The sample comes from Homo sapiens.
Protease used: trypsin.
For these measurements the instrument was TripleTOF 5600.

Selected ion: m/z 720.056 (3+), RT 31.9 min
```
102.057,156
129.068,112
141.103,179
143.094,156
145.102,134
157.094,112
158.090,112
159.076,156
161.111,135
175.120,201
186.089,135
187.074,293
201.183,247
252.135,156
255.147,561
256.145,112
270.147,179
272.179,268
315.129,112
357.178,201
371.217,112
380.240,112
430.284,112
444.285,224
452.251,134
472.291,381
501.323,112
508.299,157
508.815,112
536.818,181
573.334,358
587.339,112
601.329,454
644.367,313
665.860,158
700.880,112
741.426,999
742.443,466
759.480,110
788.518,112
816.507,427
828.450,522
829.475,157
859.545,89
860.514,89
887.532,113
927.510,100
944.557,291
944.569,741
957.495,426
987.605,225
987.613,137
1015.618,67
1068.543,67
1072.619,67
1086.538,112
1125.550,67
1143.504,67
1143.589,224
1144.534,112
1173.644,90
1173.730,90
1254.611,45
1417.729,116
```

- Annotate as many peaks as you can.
  158.09 is y1-NH3, 175.12 is y1, 186.09 is int(GAG), 255.15 is y2-NH3, 315.13 is int(GAGE), 357.18 is int(SPAT), 371.22 is y7^2, 380.24 is b5^2, 472.29 is y4, 508.30 is b9^2, 536.82 is b10^2, 573.33 is y5, 601.33 is b11^2, 644.37 is y6, 665.86 is b12^2, 741.43 is y7, 742.44 is b5-NH3, 759.48 is b5, 816.51 is b6, 828.45 is y8, 859.55 is a7, 887.53 is b7, 944.56 is b8, 957.50 is y9, 1068.54 is y10-H2O, 1072.62 is b10, 1086.54 is y10, 1125.55 is y11-H2O, 1254.61 is y13-NH3, 1417.73 is b13

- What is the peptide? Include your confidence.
  [+304.2054]-RGLGAGAGAGEESPATSLPR (confidence 99%)

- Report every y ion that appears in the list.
  y1, y4, y5, y6, y7, y8, y9 and y10.

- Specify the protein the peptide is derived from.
  Membrane-associated progesterone receptor component 2 (PGRMC2, O15173), residues 78 to 97.